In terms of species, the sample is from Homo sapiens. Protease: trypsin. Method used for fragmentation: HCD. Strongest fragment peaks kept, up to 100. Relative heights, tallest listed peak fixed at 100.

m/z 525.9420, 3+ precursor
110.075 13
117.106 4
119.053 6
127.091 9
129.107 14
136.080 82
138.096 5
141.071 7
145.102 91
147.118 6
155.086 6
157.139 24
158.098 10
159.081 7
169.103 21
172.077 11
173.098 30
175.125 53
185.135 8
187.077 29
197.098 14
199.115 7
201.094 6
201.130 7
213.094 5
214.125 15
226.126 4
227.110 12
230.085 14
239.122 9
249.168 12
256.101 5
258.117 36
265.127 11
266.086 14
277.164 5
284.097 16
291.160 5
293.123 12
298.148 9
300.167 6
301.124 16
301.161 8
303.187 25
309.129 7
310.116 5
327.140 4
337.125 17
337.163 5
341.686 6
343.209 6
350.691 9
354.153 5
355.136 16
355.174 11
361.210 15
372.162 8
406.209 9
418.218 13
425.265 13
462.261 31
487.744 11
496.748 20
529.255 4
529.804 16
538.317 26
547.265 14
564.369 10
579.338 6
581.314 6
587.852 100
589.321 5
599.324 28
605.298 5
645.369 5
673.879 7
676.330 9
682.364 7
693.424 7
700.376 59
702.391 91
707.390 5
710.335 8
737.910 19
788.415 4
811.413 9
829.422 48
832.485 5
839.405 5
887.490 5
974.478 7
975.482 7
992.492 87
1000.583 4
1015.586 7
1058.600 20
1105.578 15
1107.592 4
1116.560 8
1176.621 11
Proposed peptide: TAGGDVPERELYIR
How sure: 0.60
Runners-up: none of these 0.40
Fragment matches: 788.415 = prec^2+